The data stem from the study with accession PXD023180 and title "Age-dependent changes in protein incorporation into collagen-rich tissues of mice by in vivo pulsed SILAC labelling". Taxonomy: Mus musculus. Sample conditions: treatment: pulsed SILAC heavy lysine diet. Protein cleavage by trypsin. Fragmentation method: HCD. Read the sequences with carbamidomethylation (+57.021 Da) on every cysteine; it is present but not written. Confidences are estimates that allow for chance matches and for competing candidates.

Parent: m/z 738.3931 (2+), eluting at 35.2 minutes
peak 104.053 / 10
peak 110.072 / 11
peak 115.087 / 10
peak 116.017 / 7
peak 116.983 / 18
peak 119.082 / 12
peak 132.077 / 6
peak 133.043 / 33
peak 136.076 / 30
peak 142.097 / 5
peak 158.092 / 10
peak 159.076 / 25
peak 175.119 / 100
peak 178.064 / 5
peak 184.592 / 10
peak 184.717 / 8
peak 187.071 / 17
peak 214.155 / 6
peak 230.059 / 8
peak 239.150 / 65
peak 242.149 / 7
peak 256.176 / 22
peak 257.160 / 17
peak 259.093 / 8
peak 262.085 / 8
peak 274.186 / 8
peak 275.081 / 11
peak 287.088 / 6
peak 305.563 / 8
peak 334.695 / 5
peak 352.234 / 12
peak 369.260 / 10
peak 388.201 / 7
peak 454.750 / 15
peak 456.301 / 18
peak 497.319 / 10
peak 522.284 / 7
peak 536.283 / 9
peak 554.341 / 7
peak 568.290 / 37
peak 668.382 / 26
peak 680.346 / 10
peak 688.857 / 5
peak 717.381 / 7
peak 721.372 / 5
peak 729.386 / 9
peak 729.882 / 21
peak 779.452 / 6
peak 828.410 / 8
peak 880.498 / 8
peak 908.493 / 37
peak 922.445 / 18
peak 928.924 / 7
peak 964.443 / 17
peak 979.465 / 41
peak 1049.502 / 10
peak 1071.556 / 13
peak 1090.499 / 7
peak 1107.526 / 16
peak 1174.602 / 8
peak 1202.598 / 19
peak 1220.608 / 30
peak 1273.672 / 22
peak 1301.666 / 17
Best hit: VRLQGPQEYMVR
Conf.: very high, 99%
Next best: none close
Modifications: none; Precursor error: +0.1 ppm; Matched intensity: 67%; Protein match: Cartilage intermediate layer protein 2 (Cilp2, D3Z7H8); Residues: 949-960; Protein's organism: Mus musculus; Measured neutral mass: 1474.772 Da; Residues whose order the peaks leave open: P6-Q7
Annotated peaks:
175.12,y1
274.19,y2
568.29,y4
922.45,y7
979.47,y8
1107.53,y9
1220.61,y10
688.86,y11++
256.18,b2
369.26,b3
497.32,b4
554.34,b5
779.45,b7
908.49,b8
454.75,b8++
1071.56,b9
536.28,b9++
1202.60,b10
1301.67,b11
158.09,y1-NH3
257.16,y2-NH3
388.20,y3-NH3
1090.50,y9-NH3
680.35,y11-NH3++
239.15,b2-NH3
352.23,b3-NH3
880.50,a8
1174.60,a10
1273.67,a11
729.39,prec-H2O++
729.88,prec-NH3++
214.16,internal LQ-CO
242.15,internal LQ
104.05,M immonium
136.08,Y immonium